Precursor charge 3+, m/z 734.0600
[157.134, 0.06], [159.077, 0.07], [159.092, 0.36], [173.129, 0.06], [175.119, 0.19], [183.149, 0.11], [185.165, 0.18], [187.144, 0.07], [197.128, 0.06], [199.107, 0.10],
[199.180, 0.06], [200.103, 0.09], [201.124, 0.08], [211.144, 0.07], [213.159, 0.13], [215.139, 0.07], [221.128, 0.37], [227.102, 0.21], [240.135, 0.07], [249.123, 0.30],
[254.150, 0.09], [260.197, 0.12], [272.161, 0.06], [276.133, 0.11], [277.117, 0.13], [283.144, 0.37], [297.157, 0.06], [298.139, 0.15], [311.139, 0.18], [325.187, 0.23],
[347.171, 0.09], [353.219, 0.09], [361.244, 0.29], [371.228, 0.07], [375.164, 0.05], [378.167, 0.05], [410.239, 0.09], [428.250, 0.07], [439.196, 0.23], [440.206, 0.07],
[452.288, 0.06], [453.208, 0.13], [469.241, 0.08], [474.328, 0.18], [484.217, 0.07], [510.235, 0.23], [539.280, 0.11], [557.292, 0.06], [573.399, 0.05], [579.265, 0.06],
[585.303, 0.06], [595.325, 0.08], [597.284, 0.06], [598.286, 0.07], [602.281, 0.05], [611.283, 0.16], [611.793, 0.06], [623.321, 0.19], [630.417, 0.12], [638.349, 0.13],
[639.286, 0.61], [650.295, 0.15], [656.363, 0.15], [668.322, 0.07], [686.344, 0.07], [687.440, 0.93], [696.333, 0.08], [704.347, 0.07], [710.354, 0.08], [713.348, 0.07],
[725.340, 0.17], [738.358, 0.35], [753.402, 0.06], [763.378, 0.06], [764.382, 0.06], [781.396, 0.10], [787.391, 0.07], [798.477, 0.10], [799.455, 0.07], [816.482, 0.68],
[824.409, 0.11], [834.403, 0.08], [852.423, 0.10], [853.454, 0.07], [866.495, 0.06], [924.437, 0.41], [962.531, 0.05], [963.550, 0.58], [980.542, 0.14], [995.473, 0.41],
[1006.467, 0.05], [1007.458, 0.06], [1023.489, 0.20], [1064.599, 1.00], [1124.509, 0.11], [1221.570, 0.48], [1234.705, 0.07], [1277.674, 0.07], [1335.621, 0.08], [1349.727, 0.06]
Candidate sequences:
#1 YFQALSAANGITFEGGVLTIK [0.99]
Elemental formula: C102H158N24O30 | Precursor error: +0.3 ppm | Matched intensity: 41% | Bonds covered: 18 of 20 | Taxon: Paracoccus denitrificans | Neutral mass: 2199.158 Da | Order not shown by the fragments: Y1-F2, I20-K21
Assignments:
1064.599,y10
687.440,y7
816.482,y8
963.550,y9
283.144,a2
361.244,y3
439.196,b3
510.235,b4
1023.489,b10
623.321,b5
311.139,b2
474.328,y4
630.417,y6
260.197,y2
798.477,y8-H2O
852.423,b8
781.396,b7
347.171,internal FQA
254.150,internal ALS-H2O
710.354,b6
595.325,a5
799.455,y8-NH3
1234.705,y12
272.161,internal ALS
763.378,b7-H2O
378.167,internal TFE
573.399,y5
1006.467,b10-NH3
Apparently also in the isolation window: VLGTVGEPINPEAWVWYDR [z=3] - y1 175.119, b2 213.159, b4 371.228, y3 453.208, y4 639.286, b7 656.363, y5 738.358, b9 866.495, y6 924.437, b10 980.542, y7 995.473, y8 1124.509, y9 1221.570, b13 1277.674

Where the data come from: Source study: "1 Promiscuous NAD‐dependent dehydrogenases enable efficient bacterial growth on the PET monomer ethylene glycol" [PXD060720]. The sample is from Paracoccus denitrificans SD1. Sample conditions: material: cells. The peptides result from digestion with trypsin. The spectra come from Orbitrap Exploris 480, and fragmentation was by HCD.